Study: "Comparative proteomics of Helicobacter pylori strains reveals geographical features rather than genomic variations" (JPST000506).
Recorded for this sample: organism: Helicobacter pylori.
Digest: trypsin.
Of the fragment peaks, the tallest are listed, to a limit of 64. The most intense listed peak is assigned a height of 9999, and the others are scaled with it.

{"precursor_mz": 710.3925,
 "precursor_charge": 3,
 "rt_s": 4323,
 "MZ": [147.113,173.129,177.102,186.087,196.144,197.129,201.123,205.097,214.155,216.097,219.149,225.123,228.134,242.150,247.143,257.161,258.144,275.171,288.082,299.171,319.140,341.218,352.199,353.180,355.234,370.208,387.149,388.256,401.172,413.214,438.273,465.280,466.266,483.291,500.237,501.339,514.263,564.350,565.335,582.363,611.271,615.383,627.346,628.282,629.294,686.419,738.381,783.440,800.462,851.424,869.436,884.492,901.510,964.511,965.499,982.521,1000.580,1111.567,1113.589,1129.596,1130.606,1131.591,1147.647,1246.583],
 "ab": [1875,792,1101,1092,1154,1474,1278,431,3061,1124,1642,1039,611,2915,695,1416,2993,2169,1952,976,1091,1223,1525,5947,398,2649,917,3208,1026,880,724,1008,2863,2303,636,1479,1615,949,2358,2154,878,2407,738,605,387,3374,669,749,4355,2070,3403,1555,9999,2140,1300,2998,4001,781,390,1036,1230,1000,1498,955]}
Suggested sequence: QIQLVGDDLFVTNANILQK
Conf.: 0.50
Other possibilities: QIQLVGDDLFVTNANLLQK, probability 0.50
These differ only by I and L, which have the same mass.
Fragment matches (first sequence): [(147.113, "y1"), (173.129, "VT-CO internal"), (186.087, "NA internal"), (201.123, "VT internal"), (214.155, "a2"), (216.097, "TN internal"), (219.149, "FV-CO internal"), (225.123, "b2-NH3"), (228.134, "NI internal"), (242.150, "b2"), (247.143, "FV internal"), (257.161, "y2-H2O"), (258.144, "y2-NH3"), (275.171, "y2"), (288.082, "GDD internal"), (299.171, "ANI internal"), (341.218, "QLV internal"), (352.199, "b3-H2O"), (353.180, "b3-NH3"), (355.234, "IQL internal"), (370.208, "b3"), (387.149, "VGDD internal"), (388.256, "y3"), (413.214, "NANI internal"), (465.280, "b4-H2O"), (466.266, "b4-NH3"), (483.291, "b4"), (501.339, "y4"), (564.350, "b5-H2O"), (565.335, "b5-NH3"), (582.363, "b5"), (615.383, "y5"), (686.419, "y6"), (783.440, "y7-NH3"), (800.462, "y7"), (851.424, "b8-H2O"), (869.436, "b8"), (901.510, "y8"), (964.511, "b9-H2O"), (965.499, "b9-NH3"), (982.521, "b9"), (1000.580, "y9"), (1129.596, "b10"), (1130.606, "b10 isotope"), (1147.647, "y10")]